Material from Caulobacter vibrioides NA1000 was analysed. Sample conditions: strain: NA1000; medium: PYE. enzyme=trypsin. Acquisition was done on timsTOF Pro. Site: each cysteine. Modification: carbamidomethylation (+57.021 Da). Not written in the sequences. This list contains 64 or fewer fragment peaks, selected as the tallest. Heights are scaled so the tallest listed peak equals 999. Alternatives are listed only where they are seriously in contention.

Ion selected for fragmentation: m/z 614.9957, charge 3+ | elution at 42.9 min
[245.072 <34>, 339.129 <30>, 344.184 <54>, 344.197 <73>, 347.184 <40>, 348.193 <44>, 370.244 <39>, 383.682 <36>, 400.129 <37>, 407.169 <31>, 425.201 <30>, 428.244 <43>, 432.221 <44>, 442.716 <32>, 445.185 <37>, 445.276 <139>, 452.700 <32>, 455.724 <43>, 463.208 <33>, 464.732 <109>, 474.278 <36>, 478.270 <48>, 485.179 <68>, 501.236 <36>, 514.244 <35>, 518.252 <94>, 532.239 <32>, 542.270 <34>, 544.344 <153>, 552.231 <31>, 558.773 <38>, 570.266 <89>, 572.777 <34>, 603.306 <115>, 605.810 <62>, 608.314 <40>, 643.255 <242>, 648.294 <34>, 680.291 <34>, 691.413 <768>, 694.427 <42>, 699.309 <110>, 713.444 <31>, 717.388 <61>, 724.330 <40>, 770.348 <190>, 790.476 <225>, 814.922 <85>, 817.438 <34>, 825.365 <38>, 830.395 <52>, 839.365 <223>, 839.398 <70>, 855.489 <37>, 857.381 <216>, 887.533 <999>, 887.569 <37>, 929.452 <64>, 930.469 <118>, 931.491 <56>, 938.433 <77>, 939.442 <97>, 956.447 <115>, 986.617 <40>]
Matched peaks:
ion	m/z
y_8	887.533
y_6	691.413
y_7	790.476
b_8-18	839.365
b_8	857.381
b_7	770.348
y_5	544.344
y_4	445.276
b_9	956.447
b_6	699.309
b_10-18^2	518.252
b_5	570.266
y_15^2	814.922
b_9-18	938.433
internal-PVF	344.197
internal-SMHQ[Deamidated]	485.179
internal-FVQG	432.221
a_5	542.270
Proposed peptide: TLSMHQ[Deamidated]ASVPVFVQGLK
Chance of being right: 0.98
Other candidates: n/a
Calculated monoisotopic mass: 1841.9710 Da | Share of listed intensity explained: 61% | Bonds covered: 10 of 16 | Protein match: DUF1993 domain-containing protein (CCNA_03769, A0A0H3CD32) | Residues: 2-18 | Order not fixed by the main ion series: T1-L2, S3-H5, Q14-K17